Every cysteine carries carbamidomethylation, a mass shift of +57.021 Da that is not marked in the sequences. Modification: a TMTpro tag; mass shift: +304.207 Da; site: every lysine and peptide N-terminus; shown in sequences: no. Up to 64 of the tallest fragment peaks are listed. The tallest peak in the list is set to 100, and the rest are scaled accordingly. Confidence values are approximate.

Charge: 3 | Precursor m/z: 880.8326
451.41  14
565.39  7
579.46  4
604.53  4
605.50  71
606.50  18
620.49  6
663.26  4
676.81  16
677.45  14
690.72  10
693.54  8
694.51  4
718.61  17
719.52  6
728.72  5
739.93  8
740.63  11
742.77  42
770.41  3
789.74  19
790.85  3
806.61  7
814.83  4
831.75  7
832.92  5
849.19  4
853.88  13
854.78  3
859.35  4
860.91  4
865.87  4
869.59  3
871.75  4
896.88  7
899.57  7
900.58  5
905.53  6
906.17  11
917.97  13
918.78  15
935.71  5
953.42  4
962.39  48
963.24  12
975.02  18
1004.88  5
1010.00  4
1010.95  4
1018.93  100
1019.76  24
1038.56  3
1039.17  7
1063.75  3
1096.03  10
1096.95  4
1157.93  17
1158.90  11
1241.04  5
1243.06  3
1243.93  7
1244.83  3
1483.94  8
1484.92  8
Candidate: SQIHEPENLMPTQIIPGK - near certain
Modified residues: only the fixed ones
Mass error: +6.0 ppm
Cleavages seen: 10 of 17
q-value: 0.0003
Order taken from the database: S1-I3, P6-N8, P11-Q13, P16-G17
Ions assigned: 451.41 [y1]; 579.46 [y8^2+]; 605.50 [y3]; 606.50 [y3 iso1]; 620.49 [b8^2+]; 676.81 [b9^2+]; 718.61 [y4]; 719.52 [y4 iso1]; 742.77 [b10^2+]; 770.41 [b4]; 831.75 [y5]; 899.57 [b5]; 900.58 [b5 iso1]; 905.53 [b13^2+]; 962.39 [b14^2+]; 1004.88 [y15^2+]; 1018.93 [b15^2+]; 1096.03 [b17^2+]; 1157.93 [y8]; 1158.90 [y8 iso1]; 1483.94 [b10]; 1484.92 [b10 iso1]

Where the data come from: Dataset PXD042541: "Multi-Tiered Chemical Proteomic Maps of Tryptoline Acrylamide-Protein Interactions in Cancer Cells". The sample was prepared from Homo sapiens. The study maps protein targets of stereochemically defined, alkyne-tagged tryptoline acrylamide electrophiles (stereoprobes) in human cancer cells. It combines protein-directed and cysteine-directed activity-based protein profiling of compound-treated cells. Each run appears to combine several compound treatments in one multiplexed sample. Sample details: strain: Ramos; material: cells. The digestion used trypsin. Fragmentation was done with CID. Fragment m/z values are accurate only to about 0.5.